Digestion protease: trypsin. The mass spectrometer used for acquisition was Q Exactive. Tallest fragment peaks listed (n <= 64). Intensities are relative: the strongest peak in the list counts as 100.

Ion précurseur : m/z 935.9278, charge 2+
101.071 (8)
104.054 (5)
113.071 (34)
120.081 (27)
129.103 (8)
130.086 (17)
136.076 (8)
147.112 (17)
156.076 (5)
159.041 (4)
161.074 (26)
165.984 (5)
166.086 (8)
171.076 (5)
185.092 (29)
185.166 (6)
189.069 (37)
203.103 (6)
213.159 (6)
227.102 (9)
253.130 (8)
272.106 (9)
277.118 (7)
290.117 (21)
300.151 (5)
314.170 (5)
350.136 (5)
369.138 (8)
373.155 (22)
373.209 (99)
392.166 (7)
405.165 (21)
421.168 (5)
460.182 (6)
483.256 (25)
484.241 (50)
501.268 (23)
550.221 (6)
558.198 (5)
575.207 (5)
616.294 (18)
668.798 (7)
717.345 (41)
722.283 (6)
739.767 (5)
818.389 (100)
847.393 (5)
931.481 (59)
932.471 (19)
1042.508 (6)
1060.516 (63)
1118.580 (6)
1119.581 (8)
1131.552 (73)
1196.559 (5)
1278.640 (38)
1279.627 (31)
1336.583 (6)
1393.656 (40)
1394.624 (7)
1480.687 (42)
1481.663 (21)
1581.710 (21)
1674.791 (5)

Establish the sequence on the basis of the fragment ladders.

From precursor m/z 935.9278 and charge 2+, the neutral mass comes to 1869.841 Da.

y series (read from the C-terminus; start 19.018, water plus a proton):
y1 147.112: +128.094 = K
y3 373.209: +226.097 = a gap that fits E + P (order open)
y4 501.268: +128.059 = Q
y5 616.294: +115.026 = D
y6 717.345: +101.051 = T
y7 818.389: +101.044 = T
y8 931.481: +113.092 = L/I
y9 1060.516: +129.035 = E
y10 1131.552: +71.036 = A
y11 1278.640: +147.088 = F
y12 1393.656: +115.016 = D
y13 1480.687: +87.031 = S
From the final y ion to the whole peptide (MH+): 390.16 = an unread stretch

b ladder as read from the N-terminus, with a proton (1.007) as the base:
b2 189.069: +188.062 = a gap that fits G + M, or S + T (order open)
b3 290.117: +101.048 = T

The complement of y 1480.687 lies 101.05 from b 290.117: T

Reading, N- to C-terminus: [gap 188.062]TTSDFAELTTDQ[gap 226.097]K (unresolved stretches are given as masses). L = Leu or Ile.

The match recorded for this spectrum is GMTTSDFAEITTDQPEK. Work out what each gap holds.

GM weighs 188.062, for the gap of 188.062.
PE weighs 226.095, for the gap of 226.097.
Total: 1869.830 Da calculated, 1869.841 Da from the precursor.

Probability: 0.90
Ions assigned: 147.112 is y1 +K | 373.209 is y3 +PE | 501.268 is y4 +Q | 616.294 is y5 +D | 717.345 is y6 +T | 818.389 is y7 +T | 931.481 is y8 +I | 1060.516 is y9 +E | 1131.552 is y10 +A | 1278.640 is y11 +F | 1393.656 is y12 +D | 1480.687 is y13 +S | 1581.710 is y14 +T | 189.069 is b2 +GM | 290.117 is b3 +T | 129.103 is y1-H2O | 130.086 is y1-NH3 | 483.256 is y4-H2O | 484.241 is y4-NH3 | 1042.508 is y9-H2O | 272.106 is b3-H2O | 373.155 is b4-H2O | 460.182 is b5-H2O | 575.207 is b6-H2O | 722.283 is b7-H2O | 161.074 is a2 | 185.092 is int. TT-H2O | 203.103 is int. TT | 227.102 is int. PE | 314.170 is int. AEI | 350.136 is int. SDF | 405.165 is int. TTSD | 101.071 is imm(Q) | 104.054 is imm(M) | 120.081 is imm(F)